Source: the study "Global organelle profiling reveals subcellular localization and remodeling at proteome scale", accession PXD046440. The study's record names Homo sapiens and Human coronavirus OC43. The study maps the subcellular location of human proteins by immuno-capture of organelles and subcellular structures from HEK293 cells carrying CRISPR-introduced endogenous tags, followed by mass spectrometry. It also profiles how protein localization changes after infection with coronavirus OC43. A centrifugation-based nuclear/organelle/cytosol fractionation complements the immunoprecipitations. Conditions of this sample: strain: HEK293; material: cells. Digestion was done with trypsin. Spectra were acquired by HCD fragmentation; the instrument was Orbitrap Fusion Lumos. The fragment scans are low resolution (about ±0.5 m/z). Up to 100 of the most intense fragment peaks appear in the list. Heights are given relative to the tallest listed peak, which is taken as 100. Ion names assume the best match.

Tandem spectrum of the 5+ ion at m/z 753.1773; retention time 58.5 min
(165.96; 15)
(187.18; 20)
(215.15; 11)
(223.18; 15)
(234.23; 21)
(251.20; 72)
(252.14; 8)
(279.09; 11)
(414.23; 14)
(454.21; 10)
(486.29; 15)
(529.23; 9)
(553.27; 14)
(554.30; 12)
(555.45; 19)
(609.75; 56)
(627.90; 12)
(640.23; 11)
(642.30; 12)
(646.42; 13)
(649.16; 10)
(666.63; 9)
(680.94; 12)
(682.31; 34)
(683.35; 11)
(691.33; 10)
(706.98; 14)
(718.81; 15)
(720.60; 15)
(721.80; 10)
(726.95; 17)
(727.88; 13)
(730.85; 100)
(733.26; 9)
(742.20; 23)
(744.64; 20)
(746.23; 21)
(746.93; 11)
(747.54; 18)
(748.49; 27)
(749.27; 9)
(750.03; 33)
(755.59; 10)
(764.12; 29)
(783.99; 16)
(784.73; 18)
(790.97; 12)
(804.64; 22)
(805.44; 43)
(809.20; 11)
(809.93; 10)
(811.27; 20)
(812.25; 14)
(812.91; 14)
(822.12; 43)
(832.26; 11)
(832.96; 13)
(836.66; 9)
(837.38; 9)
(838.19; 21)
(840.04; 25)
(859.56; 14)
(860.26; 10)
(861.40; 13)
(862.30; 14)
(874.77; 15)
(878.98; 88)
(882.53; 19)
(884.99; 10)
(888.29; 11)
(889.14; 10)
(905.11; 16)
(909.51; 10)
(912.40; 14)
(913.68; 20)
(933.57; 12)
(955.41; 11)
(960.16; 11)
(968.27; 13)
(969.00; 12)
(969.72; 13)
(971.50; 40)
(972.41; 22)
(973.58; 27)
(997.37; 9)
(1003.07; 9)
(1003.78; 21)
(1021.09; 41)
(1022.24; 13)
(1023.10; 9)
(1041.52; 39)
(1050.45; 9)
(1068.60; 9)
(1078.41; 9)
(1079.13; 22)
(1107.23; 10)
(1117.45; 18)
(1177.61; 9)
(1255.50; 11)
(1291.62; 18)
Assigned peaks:
553.27 y4
682.31 y5 +E
811.27 y6 +E
971.50 y7 +C(cam)
1021.09 y16^2
251.20 b2 +LH
414.23 b3 +Y
529.23 b4 +D
642.30 b5 +I
755.59 b6 +L
627.90 b10^2
748.49 b13^2 +PSG
822.12 b21^3
223.18 a2
683.35 y5 isotope
972.41 y7 isotope
Rank 1: LHYDILEDRVPSGLIVDYHNLLSQC(cam)EESYRK (99%)
Mass error: -0.5 ppm
Backbone bonds with an ion: 13 of 30
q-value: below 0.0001
Species: Homo sapiens